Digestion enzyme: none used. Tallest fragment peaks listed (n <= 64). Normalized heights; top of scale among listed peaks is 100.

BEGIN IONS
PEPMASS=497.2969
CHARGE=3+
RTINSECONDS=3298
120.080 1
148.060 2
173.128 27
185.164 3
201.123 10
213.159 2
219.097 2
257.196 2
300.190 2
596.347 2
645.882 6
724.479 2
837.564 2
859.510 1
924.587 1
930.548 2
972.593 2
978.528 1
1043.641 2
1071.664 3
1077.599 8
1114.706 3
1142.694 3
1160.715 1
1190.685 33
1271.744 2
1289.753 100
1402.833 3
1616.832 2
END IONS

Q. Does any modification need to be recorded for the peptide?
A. No reportable modification.

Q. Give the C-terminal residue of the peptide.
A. That is glutamate (E).

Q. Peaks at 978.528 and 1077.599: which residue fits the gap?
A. The gap equals 99.071 and corresponds to valine (V), which has a residue mass of 99.068.

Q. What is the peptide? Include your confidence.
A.
  SLVIVRAGKISFAE, probability 0.99

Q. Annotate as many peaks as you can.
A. y12+ (1289.753); y11+ (1190.685); a2+ (173.128); b2+ (201.123); y10+ (1077.599); y13+ (1402.833); internal LV-CO (185.164); y12-H2O+ (1271.744); y1+ (148.060); internal LV (213.159); y2+ (219.097); b3+ (300.190); imm(F) (120.080); b9+ (924.587); y9+ (978.528)

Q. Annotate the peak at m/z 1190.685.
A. The ion observed at m/z 1190.685 is y11+. It represents the last 11 residues (IVRAGKISFAE), charge 1+.